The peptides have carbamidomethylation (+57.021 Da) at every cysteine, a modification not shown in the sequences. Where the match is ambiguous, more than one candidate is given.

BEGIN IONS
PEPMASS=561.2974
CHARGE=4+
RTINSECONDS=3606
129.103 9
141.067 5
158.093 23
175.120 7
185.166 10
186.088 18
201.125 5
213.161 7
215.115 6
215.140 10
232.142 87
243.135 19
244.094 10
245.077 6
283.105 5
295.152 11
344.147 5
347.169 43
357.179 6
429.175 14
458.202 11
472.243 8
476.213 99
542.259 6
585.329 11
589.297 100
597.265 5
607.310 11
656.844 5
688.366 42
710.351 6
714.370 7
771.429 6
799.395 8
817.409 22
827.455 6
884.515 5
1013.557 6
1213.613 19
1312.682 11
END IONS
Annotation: y1 +R (175.120); y2 +G (232.142); y3 +D (347.169); y4 +E (476.213); y5 +L (589.297); y5^2 (295.152); y6 +V (688.366); y7 +E (817.409); b2 +NA (186.088); b4 +NE (429.175); b5 +L (542.259); b11 (1213.613); b11^2 (607.310); b12 +V (1312.682); b12^2 (656.844); y2-NH3 (215.115); y4-H2O (458.202); y7-H2O (799.395); b3-NH3 (283.105); b7-H2O (710.351); a2 (158.093); VL-CO internal (185.166); LS internal (201.125); VL internal (213.161); EL-CO internal (215.140); EL internal (243.135); NE internal (244.094); DE internal (245.077); DEV internal (344.147); NEL internal (357.179); KDEV internal (472.243)
Interpretation: NANELSVLKDEVLEVLEDGR (high, 99%)
Monoisotopic mass: 2241.1489 Da
Precursor mass error: +5.2 ppm
Share of listed intensity explained: 91%
From protein: Epidermal growth factor receptor kinase substrate 8-like protein 2 (EPS8L2, Q9H6S3)
Position in protein: 507-526
Organism: Homo sapiens
Observed mass: 2241.160 Da
Residues the ladder does not order: N1-A2, N3-E4, S6-E11

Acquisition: organism=Homo sapiens. Protease used: trypsin. Fragmentation method: HCD.